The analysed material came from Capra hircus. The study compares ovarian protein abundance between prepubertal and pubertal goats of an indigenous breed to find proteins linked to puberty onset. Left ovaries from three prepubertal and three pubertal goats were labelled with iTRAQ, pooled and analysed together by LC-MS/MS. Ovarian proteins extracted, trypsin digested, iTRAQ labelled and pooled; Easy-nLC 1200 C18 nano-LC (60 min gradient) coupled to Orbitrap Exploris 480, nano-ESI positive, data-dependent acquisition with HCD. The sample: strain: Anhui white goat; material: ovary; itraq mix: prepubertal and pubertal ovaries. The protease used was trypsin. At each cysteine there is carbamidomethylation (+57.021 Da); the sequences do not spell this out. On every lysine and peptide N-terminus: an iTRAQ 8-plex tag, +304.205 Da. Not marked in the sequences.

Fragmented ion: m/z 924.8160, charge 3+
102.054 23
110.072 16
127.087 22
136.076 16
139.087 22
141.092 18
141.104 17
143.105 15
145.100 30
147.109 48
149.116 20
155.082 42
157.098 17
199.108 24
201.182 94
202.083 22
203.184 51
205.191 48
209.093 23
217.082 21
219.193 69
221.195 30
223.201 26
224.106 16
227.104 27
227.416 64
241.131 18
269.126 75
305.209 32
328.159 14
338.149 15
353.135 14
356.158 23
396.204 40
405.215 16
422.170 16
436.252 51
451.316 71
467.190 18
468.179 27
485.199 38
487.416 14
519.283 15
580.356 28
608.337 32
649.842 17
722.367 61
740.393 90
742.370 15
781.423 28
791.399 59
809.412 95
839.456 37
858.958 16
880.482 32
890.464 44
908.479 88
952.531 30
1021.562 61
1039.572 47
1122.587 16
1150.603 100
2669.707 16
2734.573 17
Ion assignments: 1150.603 is b8 | 809.412 is b5 | 740.393 is y3 | 908.479 is b6 | 269.126 is internal-PGN | 451.316 is y1 | 722.367 is y17^3 | 1021.562 is b7 | 791.399 is b5-H2O | 436.252 is b1 | 1039.572 is y6 | 890.464 is b6-H2O | 155.082 is internal-PG | 485.199 is internal-PGNSE | 839.456 is y4 | 305.209 is cleaved tag | 608.337 is b3 | 880.482 is a6 | 952.531 is y5 | 580.356 is y2 | 227.104 is internal-EP | 199.108 is internal-EP-CO | 209.093 is internal-EP-H2O | 102.054 is immonium E | 202.083 is internal-NS | 127.087 is internal-PG-CO | 217.082 is internal-SE | 519.283 is b2-H2O
Assignment: MTANSVLEPGNSEVSLVCEK
Estimated confidence: very strong, 99%
Mods: only the fixed ones | Formula: C103[13C]14H198N30[15N]2O40S2 | Theoretical neutral mass: 2771.4295 Da | Matched intensity: 57% | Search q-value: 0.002 | Order taken from the database: T2-A3, N4-S5, P9-V14